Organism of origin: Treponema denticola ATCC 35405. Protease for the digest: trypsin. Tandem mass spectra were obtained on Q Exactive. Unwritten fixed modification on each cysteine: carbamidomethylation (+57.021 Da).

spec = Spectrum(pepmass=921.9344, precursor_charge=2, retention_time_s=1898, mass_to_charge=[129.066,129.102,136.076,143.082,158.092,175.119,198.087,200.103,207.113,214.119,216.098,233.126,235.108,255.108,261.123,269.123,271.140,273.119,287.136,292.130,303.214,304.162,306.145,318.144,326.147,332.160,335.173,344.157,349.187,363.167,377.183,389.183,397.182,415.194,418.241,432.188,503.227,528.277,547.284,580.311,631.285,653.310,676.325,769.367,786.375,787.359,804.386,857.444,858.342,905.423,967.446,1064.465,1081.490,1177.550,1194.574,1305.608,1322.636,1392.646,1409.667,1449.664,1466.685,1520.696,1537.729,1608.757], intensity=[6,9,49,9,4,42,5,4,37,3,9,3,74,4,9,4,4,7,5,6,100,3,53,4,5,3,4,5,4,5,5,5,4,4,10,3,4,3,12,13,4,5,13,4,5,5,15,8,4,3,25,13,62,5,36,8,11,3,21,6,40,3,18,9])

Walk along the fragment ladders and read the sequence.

Since the precursor at m/z 921.9344 has charge 2+, its neutral mass is 1841.854 Da.

y ladder, read from the C-terminal end, beginning with water plus a proton (19.018):
y1 175.119: +156.101 = R
y2 303.214: +128.095 = K
y3 418.241: +115.027 = D
y4 547.284: +129.043 = E
y5 676.325: +129.041 = E
y6 804.386: +128.061 = Q
y7 967.446: +163.060 = Y
y8 1081.490: +114.044 = N
y9 1194.574: +113.084 = L/I
y10 1322.636: +128.062 = Q
y11 1409.667: +87.031 = S
y12 1466.685: +57.018 = G
y13 1537.729: +71.044 = A
y14 1608.757: +71.028 = A
Remainder from the last y ion to MH+: 234.10 = a gap, perhaps A + Y, or F + S, or H + P

b series, read from the N-terminus, starting from a proton (1.007):
b2 235.108: +234.101 = a gap, perhaps A + Y, or F + S, or H + P
b3 306.145: +71.037 = A
b4 377.183: +71.038 = A

Partial sequence: {234.101}AAGSQLNYQEEDKR. L = Leu or Ile.

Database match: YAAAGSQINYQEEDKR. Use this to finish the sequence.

234.101 = YA (calculated 234.100)
The peptide's calculated mass is 1841.854 Da.

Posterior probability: 99%
Interpreted peaks:
- y1+, 175.12
- y2+, 303.21
- y3+, 418.24
- y4+, 547.28
- y5+, 676.33
- y6+, 804.39
- y7+, 967.45
- y8+, 1081.49
- y9+, 1194.57
- y10+, 1322.64
- y11+, 1409.67
- y12+, 1466.69
- y13+, 1537.73
- y13++, 769.37
- y14+, 1608.76
- b2+, 235.11
- b3+, 306.15
- b4+, 377.18
- y1-NH3+, 158.09
- y6-H2O+, 786.38
- y6-NH3+, 787.36
- y8-NH3+, 1064.47
- y9-NH3+, 1177.55
- y10-NH3+, 1305.61
- y10-NH3++, 653.31
- y11-NH3+, 1392.65
- y12-NH3+, 1449.66
- y13-NH3+, 1520.70
- b6-H2O+, 503.23
- b7-H2O+, 631.29
- a2+, 207.11
- a4+, 349.19
- internal-AG, 129.07
- internal-AA, 143.08
- internal-SQ-H2O, 198.09
- internal-AAG, 200.10
- internal-AAA, 214.12
- internal-SQ, 216.10
- internal-GSQ-H2O, 255.11
- internal-AAAG, 271.14
- internal-GSQ, 273.12
- internal-AAGS, 287.14
- internal-YQ, 292.13
- internal-AGSQ, 344.16
- imm. Y, 136.08